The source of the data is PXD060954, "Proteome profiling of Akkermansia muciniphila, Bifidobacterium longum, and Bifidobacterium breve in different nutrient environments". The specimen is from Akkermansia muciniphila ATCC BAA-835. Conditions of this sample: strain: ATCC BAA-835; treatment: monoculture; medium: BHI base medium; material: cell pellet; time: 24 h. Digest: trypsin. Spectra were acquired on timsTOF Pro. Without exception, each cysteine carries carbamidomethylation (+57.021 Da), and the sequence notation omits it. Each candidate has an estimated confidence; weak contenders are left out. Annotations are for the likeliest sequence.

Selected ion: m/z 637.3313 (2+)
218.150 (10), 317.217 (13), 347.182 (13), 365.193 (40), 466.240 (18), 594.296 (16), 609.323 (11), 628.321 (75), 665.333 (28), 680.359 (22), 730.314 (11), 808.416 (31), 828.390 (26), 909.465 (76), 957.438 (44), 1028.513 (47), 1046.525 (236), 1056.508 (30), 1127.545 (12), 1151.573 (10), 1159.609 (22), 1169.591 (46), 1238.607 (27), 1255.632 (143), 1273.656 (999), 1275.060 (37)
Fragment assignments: y2 +AK 218.150, y3 +V 317.217, y5 +YE 609.323, y6 +A 680.359, y7 +Q 808.416, y8 +T 909.465, y9 +H 1046.525, y10 +I 1159.609, b3 +NIH 365.193, b4 +T 466.240, b5 +Q 594.296, b6 +A 665.333, b7 +Y 828.390, b8 +E 957.438, b9 +V 1056.508, b10 +A 1127.545, y9-H2O 1028.513, b3-H2O 347.182, p-H2O++ 628.321, p 1273.656
Possible peptides:
* NIHTQAYEVAK - 0.99
Calculated monoisotopic mass: 1272.6463 Da
Precursor mass error: +1.4 ppm
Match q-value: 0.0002
Protein match: Glutamate decarboxylase (Amuc_0372, B2UN99)
Protein positions: 339-349
Protein's organism: Akkermansia muciniphila
Measured neutral mass: 1272.648 Da
Cleavage: one end was not made by the enzyme
Residues whose order the peaks leave open: none